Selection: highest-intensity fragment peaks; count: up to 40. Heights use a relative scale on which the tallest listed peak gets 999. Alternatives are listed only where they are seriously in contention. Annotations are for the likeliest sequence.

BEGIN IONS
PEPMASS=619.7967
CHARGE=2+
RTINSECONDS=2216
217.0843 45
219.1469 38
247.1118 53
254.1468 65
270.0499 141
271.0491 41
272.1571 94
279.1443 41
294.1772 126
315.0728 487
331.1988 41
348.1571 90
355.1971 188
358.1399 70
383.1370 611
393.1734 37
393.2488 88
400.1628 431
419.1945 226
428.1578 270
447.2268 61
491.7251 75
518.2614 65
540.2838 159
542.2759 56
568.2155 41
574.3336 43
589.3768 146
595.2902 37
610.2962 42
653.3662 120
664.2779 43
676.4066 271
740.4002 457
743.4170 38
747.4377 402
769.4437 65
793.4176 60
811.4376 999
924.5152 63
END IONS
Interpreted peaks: 247.1118 int M(ox)V, 254.1468 int IAS-H2O, 272.1571 int IAS, 294.1772 y2, 315.0728 b3, 348.1571 int SIM(ox), 393.2488 y3, 400.1628 a4, 419.1945 int ASIM(ox), 428.1578 b4, 447.2268 int SIM(ox)V, 540.2838 y4, 568.2155 b6-H2O, 653.3662 y5, 740.4002 y6, 747.4377 y7-CH4SO, 793.4176 y7-H2O, 811.4376 y7, 924.5152 y8
Interpretation: C(pyrocam)GNIASIM(ox)VFK (prob. 70%)
Neutral mass: 1237.579 Da

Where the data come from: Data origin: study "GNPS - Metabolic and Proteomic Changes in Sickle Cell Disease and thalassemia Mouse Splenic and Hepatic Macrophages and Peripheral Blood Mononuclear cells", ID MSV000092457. Origin (species): Mus musculus. Conditions of this sample: material: spleen macrophages; health: beta-thalassemia; genotype: Hbbth3/+ (heterozygous beta1/beta2 globin deletion). The peptides result from digestion with trypsin. The measurements were made on timsTOF Pro 2.